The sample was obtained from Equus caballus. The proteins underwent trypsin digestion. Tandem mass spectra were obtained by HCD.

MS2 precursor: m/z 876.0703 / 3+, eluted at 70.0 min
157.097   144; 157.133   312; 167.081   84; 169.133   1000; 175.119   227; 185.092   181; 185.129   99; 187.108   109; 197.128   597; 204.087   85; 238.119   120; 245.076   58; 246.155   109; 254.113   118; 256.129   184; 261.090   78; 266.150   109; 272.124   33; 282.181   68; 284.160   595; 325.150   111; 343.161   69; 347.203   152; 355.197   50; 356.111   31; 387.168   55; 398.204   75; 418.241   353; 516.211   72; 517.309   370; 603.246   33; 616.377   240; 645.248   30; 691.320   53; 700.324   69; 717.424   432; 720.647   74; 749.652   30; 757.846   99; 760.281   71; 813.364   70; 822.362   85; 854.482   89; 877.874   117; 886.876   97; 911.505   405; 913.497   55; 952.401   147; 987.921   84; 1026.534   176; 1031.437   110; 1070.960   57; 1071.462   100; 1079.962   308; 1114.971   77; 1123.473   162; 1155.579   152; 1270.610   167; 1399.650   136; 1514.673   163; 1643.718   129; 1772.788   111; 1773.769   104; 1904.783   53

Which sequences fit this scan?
{"AIPVSPSAMEEDEDEDGHTVVATAR": 0.99}

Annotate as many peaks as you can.
- 157.097: internal SP-CO
- 157.133: a2
- 167.081: internal SP-H2O
- 169.133: internal PV-CO
- 175.119: y1
- 185.092: internal SP
- 185.129: b2
- 187.108: internal VS
- 197.128: internal PV
- 238.119: internal PSA-H2O
- 245.076: internal ED
- 246.155: y2
- 254.113: internal SPS-H2O
- 256.129: internal PSA
- 261.090: internal ME
- 266.150: internal PVS-H2O
- 272.124: internal SPS
- 282.181: b3
- 284.160: internal PVS
- 343.161: internal SPSA
- 347.203: y3
- 387.168: internal PSAM
- 418.241: y4
- 516.211: internal PSAME
- 517.309: y5
- 616.377: y6
- 691.320: y13-H2O²⁺
- 700.324: y13²⁺
- 717.424: y7
- 757.846: y14²⁺
- 813.364: y15-H2O²⁺
- 822.362: y15²⁺
- 854.482: y8
- 877.874: y16-H2O²⁺
- 886.876: y16²⁺
- 911.505: y9
- 952.401: y17²⁺
- 987.921: y18²⁺
- 1026.534: y10
- 1031.437: y19²⁺
- 1070.960: y20-H2O²⁺
- 1071.462: y20-H2O²⁺ M+1
- 1079.962: y20²⁺
- 1114.971: y21-NH3²⁺
- 1123.473: y21²⁺
- 1155.579: y11
- 1270.610: y12
- 1399.650: y13
- 1514.673: y14
- 1643.718: y15

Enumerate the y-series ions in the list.
y1, y2, y3, y4, y5, y6, y7, y8, y9, y10, y11, y12, y13, y14, y15, y16, y17, y18, y19, y20 and y21.

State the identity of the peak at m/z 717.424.
Identity of m/z 717.424: y7 - the last 7 residues (TVVATAR), charge 1+.

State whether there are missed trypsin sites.
Count: 0.